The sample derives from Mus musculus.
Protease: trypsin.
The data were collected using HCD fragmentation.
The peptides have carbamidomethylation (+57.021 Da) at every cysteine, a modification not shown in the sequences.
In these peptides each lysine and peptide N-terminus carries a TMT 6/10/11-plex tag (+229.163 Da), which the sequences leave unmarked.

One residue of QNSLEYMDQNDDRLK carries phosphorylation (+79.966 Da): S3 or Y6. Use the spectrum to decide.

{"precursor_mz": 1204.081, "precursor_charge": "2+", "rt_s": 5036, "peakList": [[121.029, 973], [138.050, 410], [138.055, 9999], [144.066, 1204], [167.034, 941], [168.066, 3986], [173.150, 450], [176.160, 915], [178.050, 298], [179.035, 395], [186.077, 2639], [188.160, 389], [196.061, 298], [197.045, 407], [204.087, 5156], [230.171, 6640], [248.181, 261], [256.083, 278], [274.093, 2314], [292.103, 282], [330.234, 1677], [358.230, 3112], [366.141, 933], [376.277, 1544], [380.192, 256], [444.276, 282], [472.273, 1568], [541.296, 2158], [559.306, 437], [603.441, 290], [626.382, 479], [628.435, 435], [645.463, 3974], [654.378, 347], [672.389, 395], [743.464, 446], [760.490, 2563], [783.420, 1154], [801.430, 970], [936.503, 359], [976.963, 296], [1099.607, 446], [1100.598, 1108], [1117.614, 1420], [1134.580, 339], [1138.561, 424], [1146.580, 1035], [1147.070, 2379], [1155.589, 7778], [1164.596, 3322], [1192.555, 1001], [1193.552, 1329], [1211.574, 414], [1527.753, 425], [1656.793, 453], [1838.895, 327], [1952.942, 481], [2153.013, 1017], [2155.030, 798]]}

Localization to Y6 is in line with b4 at 672.389 and b5 at 801.430; localization to S3 is not. The modification resides on Y6; written in full, QNSLEY[Phospho]MDQNDDRLK.

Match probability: 0.85
Alternative assignments: QNS[Phospho]LEYMDQNDDRLK | 0.15
Peak assignments (first sequence): whole tag 230.171 | a1 330.234 | b1 358.230 | y1 376.277 | a2 444.276 | b2 472.273 | b3-H2O 541.296 | b3 559.306 | y3-NH3 628.435 | y3 645.463 | b4-H2O 654.378 | b4 672.389 | y4-NH3 743.464 | y4 760.490 | b5-H2O 783.420 | b5 801.430 | y7-H2O 1099.607 | y7-NH3 1100.598 | y7 1117.614